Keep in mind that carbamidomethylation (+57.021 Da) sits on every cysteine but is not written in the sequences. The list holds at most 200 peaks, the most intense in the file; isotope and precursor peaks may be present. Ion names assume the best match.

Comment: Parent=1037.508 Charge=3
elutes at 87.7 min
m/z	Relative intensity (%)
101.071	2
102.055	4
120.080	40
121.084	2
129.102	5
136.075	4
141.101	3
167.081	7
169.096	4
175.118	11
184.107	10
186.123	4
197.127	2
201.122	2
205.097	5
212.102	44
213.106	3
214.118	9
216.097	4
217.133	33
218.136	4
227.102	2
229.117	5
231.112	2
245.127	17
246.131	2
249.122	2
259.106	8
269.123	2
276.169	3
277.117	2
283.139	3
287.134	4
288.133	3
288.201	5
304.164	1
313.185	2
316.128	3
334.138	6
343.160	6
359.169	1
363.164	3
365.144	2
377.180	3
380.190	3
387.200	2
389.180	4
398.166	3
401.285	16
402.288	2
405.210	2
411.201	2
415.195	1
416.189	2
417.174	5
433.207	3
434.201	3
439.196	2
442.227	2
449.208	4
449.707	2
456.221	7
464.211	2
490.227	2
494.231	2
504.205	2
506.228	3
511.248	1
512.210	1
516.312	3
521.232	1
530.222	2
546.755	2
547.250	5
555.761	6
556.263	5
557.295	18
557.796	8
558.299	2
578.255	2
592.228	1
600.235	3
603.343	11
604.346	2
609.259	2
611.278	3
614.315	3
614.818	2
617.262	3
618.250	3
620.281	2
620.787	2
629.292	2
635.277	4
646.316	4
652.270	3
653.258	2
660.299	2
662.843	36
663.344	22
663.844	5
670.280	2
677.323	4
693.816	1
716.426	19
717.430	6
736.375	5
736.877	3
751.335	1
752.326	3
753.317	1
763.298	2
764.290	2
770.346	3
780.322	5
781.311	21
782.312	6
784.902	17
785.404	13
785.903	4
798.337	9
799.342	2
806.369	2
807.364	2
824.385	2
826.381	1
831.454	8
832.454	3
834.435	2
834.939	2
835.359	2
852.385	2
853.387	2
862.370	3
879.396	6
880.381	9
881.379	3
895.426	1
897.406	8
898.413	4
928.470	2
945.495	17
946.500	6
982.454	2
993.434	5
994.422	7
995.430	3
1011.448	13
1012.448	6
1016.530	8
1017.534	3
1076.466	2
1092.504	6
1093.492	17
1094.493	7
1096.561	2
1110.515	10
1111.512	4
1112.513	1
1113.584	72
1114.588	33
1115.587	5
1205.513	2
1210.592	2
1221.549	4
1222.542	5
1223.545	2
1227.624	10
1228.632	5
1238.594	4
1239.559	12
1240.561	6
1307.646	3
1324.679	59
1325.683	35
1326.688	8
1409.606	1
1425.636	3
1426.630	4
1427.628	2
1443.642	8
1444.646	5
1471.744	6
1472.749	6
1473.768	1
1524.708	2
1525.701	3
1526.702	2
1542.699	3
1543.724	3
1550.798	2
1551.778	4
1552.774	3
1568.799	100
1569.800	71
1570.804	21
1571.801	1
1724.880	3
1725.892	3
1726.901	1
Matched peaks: a_1+ at 101.071, imm E at 102.055, imm F at 120.080, imm F M+1 at 121.084, imm Y at 136.075, internal PA-CO at 141.101, internal PA at 169.096, y_1+ at 175.118, internal PN-CO at 184.107, internal VN-CO at 186.123, internal VP at 197.127, internal LS at 201.122, internal FG at 205.097, internal PN at 212.102, internal PN M+1 at 213.106, internal VN at 214.118, b_2+ at 216.097, internal PF-CO at 217.133, internal PF-CO M+1 at 218.136, internal VE at 229.117, internal PF at 245.127, internal PF M+1 at 246.131, internal EF-CO at 249.122, internal EF-H2O at 259.106, b_3-H2O+ at 269.123, internal EF at 277.117, internal NPA at 283.139, b_3+ at 287.134, y_2+ at 288.201, internal FGV at 304.164, internal VNV at 313.185, internal EFG-H2O at 316.128, internal EFG at 334.138, internal NVE at 343.160, internal FPN at 359.169, internal SNY at 365.144, internal NYV at 377.180, internal PNPA at 380.190, internal PAND at 398.166, y_3+ at 401.285, y_3+ M+1 at 402.288, b_4-H2O+ at 416.189, b_4-NH3+ at 417.174, internal VEFG at 433.207, b_4+ at 434.201, internal VNVE at 442.227, internal PFPN at 456.221, internal SNYV at 464.211, internal NVEF at 490.227, internal PNPAN at 494.231, b_5-NH3+ at 504.205, internal PANDL at 511.248, internal FSNY at 512.210, y_4+ at 516.312, b_5+ at 521.232, y_10++ at 557.295, y_10++ M+1 at 557.796, y_10++ M+2 at 558.299, y_5+ at 603.343, y_5+ M+1 at 604.346, internal PNPAND at 609.259, y_11++ at 614.315, y_11++ M+1 at 614.818, b_6-H2O+ at 617.262, b_6-NH3+ at 618.250, b_6+ at 635.277, y_12++ at 662.843, y_12++ M+1 at 663.344, y_12++ M+2 at 663.844, y_6+ at 716.426, y_6+ M+1 at 717.430, y_13++ at 736.375, y_13++ M+1 at 736.877, a_7+ at 770.346, b_7-H2O+ at 780.322, b_7-NH3+ at 781.311, b_7-NH3+ M+1 at 782.312, y_14++ at 784.902, y_14++ M+1 at 785.404, y_14++ M+2 at 785.903, b_7+ at 798.337, b_7+ M+1 at 799.342, y_7+ at 831.454, y_7+ M+1 at 832.454, y_15++ at 834.435, y_15++ M+1 at 834.939, b_8-H2O+ at 879.396, b_8-NH3+ at 880.381, b_8-NH3+ M+1 at 881.379, b_8+ at 897.406, b_8+ M+1 at 898.413, y_8-NH3+ at 928.470, y_8+ at 945.495, y_8+ M+1 at 946.500, b_9-H2O+ at 993.434, b_9-NH3+ at 994.422, b_9-NH3+ M+1 at 995.430, b_9+ at 1011.448, b_9+ M+1 at 1012.448, y_9+ at 1016.530, y_9+ M+1 at 1017.534, b_10-H2O+ at 1092.504, b_10-NH3+ at 1093.492, b_10-NH3+ M+1 at 1094.493, y_10-NH3+ at 1096.561, b_10+ at 1110.515, b_10+ M+1 at 1111.512, b_10+ M+2 at 1112.513, y_10+ at 1113.584, y_10+ M+1 at 1114.588, y_10+ M+2 at 1115.587, y_11-NH3+ at 1210.592, b_11-H2O+ at 1221.549, y_11+ at 1227.624, y_11+ M+1 at 1228.632, b_11+ at 1239.559, b_11+ M+1 at 1240.561, y_12-NH3+ at 1307.646, y_12+ at 1324.679, y_12+ M+1 at 1325.683, y_12+ M+2 at 1326.688, b_13-H2O+ at 1425.636, b_13-NH3+ at 1426.630, b_13-NH3+ M+1 at 1427.628, b_13+ at 1443.642, b_13+ M+1 at 1444.646, y_13+ at 1471.744, y_13+ M+1 at 1472.749, b_14-H2O+ at 1524.708, b_14-NH3+ at 1525.701, b_14-NH3+ M+1 at 1526.702, y_14-H2O+ at 1550.798, y_14-NH3+ at 1551.778, y_14-NH3+ M+1 at 1552.774, y_14+ at 1568.799, y_14+ M+1 at 1569.800, y_14+ M+2 at 1570.804, y_14+ M+3 at 1571.801, y_16+ at 1724.880, y_16+ M+1 at 1725.892, y_16+ M+2 at 1726.901
Call: QSAFSNYVNVEFGVPFPNPANDLSDLLR
Estimated confidence: 0.99
PTMs: none | Calculated mass: 3109.5145 Da | Backbone bonds with an ion: 26 of 27 | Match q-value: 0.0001 | Source protein: Insulin receptor substrate 4 (IRS4, O14654) | Organism: Homo sapiens | Neutral mass: 3109.502 Da | Stretches of unproven order: Q1-S2

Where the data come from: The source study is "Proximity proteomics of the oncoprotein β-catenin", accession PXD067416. The sample originates from Homo sapiens. Sample details: strain: HEK293T; material: cells, streptavidin pull-down of biotinylated proteins; treatment: biotin; dose: 500 µM biotin; time: 0.5 h biotin labelling; medium: DMEM with 10% fetal bovine serum. The sample was digested using trypsin. Measured on LTQ Orbitrap Velos (HCD).